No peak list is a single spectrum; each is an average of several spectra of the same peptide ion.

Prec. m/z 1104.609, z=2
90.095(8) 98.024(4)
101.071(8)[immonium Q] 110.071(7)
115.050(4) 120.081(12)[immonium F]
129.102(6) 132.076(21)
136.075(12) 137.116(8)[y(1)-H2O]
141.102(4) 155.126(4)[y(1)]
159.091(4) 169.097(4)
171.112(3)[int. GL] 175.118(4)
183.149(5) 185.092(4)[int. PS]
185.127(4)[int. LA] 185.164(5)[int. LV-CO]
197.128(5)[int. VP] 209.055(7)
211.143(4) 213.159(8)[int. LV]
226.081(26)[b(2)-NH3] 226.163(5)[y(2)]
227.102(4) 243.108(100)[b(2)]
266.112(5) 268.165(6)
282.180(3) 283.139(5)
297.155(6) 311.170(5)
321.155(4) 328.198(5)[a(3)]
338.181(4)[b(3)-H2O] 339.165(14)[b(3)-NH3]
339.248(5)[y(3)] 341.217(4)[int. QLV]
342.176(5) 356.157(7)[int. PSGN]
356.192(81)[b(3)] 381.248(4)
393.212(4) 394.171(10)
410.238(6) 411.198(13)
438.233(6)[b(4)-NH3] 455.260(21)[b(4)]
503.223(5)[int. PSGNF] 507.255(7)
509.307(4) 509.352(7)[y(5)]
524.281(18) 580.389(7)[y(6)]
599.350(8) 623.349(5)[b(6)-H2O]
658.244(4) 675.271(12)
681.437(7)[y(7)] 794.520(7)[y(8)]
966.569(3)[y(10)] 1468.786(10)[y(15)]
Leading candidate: NQLVVSVPSGNFGDLTAGLLAK(+8)
P(correct): 99%
Chemical formula: C92[13C]6H162N24[15N]2O31
Bonds covered: 12 of 21
Organism: Escherichia coli

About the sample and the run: The analysed material came from Escherichia coli. The spectra were recorded with HCD fragmentation.